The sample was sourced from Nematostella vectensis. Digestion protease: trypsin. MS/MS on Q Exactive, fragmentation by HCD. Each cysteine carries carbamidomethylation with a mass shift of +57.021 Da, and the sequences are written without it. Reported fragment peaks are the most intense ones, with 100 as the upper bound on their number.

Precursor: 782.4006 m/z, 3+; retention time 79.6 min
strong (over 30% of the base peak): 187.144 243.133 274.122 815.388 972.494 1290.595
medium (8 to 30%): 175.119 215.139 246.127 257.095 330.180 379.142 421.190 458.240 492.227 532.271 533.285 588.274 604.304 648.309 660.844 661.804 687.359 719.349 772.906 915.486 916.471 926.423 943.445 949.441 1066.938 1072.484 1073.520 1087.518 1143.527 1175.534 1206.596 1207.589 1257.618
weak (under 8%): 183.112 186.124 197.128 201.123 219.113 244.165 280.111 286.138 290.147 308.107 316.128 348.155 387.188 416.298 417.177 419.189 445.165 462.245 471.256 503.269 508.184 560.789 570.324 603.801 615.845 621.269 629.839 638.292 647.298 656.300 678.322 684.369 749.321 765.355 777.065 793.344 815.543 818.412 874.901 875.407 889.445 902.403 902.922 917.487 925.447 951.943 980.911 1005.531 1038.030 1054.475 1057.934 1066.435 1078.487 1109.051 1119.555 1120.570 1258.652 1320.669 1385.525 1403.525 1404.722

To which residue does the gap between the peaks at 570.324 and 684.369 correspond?
The residue mass of asparagine (N) is 114.043, which matches the gap of 114.045.

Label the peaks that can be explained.
972.494 y9 | 719.349 y6 | 175.119 y1 | 1087.518 y10 | 1073.520 y20^2 | 533.285 y4 | 915.486 y8 | 687.359 b13^2 | 1257.618 y12 | 458.240 y8^2 | 648.309 y5 | 471.256 b5 | 1109.051 y21^2 | 818.412 y7 | 183.112 b2-17 | 570.324 b6 | 629.839 b12^2 | 462.245 b9-18^2 | 684.369 b7 | 1038.030 y19^2

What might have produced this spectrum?
1. KAAAEVNKEFGLDGPVADNIMR | 0.99

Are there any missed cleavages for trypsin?
The missed-cleavage count is 2, with no cut after K1 and K8.

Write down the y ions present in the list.
y1, y4, y5, y6, y7, y8, y9, y10, y12, y19, y20 and y21.

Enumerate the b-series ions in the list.
b5, b6, b7, b12 and b13.

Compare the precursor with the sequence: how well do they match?
theoretical_mz=782.4021; error=-1.9 ppm.